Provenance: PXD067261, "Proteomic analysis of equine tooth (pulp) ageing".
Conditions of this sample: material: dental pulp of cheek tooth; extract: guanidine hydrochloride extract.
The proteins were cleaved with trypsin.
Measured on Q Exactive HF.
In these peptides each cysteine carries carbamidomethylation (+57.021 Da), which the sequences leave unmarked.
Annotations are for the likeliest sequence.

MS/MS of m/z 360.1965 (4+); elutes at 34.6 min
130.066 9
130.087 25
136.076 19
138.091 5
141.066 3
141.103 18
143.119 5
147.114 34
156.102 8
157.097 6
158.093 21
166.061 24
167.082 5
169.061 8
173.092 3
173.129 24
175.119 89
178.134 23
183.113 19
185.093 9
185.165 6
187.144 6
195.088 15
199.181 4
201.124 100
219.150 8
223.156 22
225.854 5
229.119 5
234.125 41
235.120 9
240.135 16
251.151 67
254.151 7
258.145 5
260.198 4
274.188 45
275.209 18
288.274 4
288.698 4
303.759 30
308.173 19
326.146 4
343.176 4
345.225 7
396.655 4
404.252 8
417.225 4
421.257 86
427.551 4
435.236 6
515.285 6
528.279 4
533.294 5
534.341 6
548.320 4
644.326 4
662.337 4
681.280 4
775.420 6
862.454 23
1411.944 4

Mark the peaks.
y1 +K (147.11) | y2 +K (275.21) | y3 +E (404.25) | y4 +E (533.29) | y5 +E (662.34) | y6 +L (775.42) | y7 +S (862.45) | b2 +DL (229.12) | b4++ +LH (240.14) | y1-NH3 (130.09) | y4-H2O (515.29) | y4-H2O++ (258.15) | y5-H2O (644.33) | a2 (201.12) | internal LHPS (435.24)

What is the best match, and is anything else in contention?
DLLHPSLEEEKK 0.99